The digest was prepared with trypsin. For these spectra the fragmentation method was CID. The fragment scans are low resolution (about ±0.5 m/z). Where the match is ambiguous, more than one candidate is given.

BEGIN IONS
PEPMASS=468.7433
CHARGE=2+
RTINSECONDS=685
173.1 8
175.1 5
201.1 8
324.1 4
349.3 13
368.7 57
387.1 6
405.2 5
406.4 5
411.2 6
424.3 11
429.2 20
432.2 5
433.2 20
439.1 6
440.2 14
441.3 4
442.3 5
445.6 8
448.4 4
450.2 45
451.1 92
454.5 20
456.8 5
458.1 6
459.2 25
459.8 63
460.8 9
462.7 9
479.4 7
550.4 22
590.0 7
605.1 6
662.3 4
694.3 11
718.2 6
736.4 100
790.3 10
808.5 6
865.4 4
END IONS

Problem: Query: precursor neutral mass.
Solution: Neutral mass = 2 × (m/z − 1.00728) = 935.472 Da.

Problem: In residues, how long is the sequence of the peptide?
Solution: The peptide has 9 residues.

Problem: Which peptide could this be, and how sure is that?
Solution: AEGEAFGKK (confidence 99%)

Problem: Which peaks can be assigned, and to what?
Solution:
- 736.4: y7
- 459.8: precursor-H2O++
- 368.7: y7++
- 550.4: y5
- 433.2: y8++
- 440.2: b5-H2O
- 424.3: y8-H2O++
- 790.3: b8
- 201.1: b2
- 173.1: a2
- 479.4: y4
- 387.1: b4
- 458.1: b5
- 605.1: b6
- 865.4: y8
- 441.3: b5-H2O isotope

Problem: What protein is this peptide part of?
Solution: short-chain-enoyl-CoA hydratase (SAMN02745229_03522, A0A1M6DGN5, Butyrivibrio fibrisolvens), residues 74 to 82.

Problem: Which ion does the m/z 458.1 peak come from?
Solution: The ion at m/z 458.1 is b5, corresponding to the first 5 residues (AEGEA), charge 1+.

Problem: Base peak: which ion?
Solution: At m/z 736.4 the ion is y7, which denotes the last 7 residues (GEAFGKK), charge 1+.

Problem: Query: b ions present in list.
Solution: b2, b4, b5, b6 and b8.